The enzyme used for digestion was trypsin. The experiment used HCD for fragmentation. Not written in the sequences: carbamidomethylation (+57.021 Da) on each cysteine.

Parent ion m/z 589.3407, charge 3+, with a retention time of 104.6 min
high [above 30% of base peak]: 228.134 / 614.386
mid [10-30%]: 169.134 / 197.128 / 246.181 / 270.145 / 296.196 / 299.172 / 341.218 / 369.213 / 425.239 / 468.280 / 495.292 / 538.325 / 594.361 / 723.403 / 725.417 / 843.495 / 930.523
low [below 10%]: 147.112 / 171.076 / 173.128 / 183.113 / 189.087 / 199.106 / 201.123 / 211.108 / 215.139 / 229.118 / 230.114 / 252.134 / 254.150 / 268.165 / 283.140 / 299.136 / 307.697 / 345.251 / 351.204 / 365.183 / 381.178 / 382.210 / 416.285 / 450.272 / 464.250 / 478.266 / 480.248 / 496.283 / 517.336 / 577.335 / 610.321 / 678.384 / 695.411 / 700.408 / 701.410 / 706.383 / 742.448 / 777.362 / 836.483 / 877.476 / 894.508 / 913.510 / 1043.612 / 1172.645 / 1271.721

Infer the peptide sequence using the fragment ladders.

Precursor (3+) at m/z 589.3407: neutral mass 1765.000 Da.

y ladder as read from the C-terminus, with water plus a proton (19.018) as the base:
y1 147.112: +128.094 = K
y2 246.181: +99.069 = V
y3 345.251: +99.070 = V
y4 416.285: +71.034 = A
y5 517.336: +101.051 = T
y6 614.386: +97.050 = P
y7 742.448: +128.062 = Q
y8 843.495: +101.047 = T
y9 930.523: +87.028 = S
y10 1043.612: +113.089 = L/I
y11 1172.645: +129.033 = E
y12 1271.721: +99.076 = V
From the end of the y ladder to the whole peptide (MH+): 494.29 = an unresolved gap

b-ion ladder, read starting at the N-terminus, from a single proton (1.007):
b2 228.134: +227.127 = possibly A + R, or L/I + N, or Q + V (order not shown)
b3 299.172: +71.038 = A
b5 495.292: +196.120 = possibly P + V (order not shown)
b6 594.361: +99.069 = V
b7 723.403: +129.042 = E
b8 836.483: +113.080 = L/I

These steps get as far as (227.127 Da)A(196.120 Da)VELSTQPTAVVK, leaving the gaps open. Any L could be I.

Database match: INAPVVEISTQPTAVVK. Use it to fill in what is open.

227.127 Da is IN, whose residues add up to 227.127.
196.120 Da is PV, whose residues add up to 196.121.
Total: 1764.999 Da calculated, 1765.000 Da from the precursor.

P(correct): 99%
Fragment ions: 614.386 [y6], 228.134 [b2], 723.403 [b7], 930.523 [y9], 425.239 [internal-PVVE], 369.213 [internal-PTAV], 725.417 [y7-NH3], 197.128 [internal-PV], 299.172 [b3], 296.196 [internal-PVV], 270.145 [internal-PTA], 843.495 [y8], 594.361 [b6], 169.134 [internal-PV-CO], 495.292 [b5], 468.280 [internal-PTAVV], 538.325 [internal-PVVEI], 246.181 [y2], 229.118 [internal-VE], 416.285 [y4], 706.383 [b7-NH3], 252.134 [internal-PTA-H2O], 345.251 [y3], 173.128 [y3 2+], 307.697 [y6 2+], 201.123 [internal-IS], 742.448 [y7], 268.165 [internal-APV], 147.112 [y1], 230.114 [internal-TQ], 183.113 [internal-IS-H2O], 1043.612 [y10], 517.336 [y5], 211.108 [b2-NH3], 836.483 [b8], 382.210 [internal-NAPV], 171.076 [internal-ST-H2O], 577.335 [b6-NH3], 1271.721 [y12], 913.510 [y9-NH3], 199.106 [internal-PT], 189.087 [internal-ST], 1172.645 [y11], 478.266 [b5-NH3], 283.140 [internal-NAP], 695.411 [a7]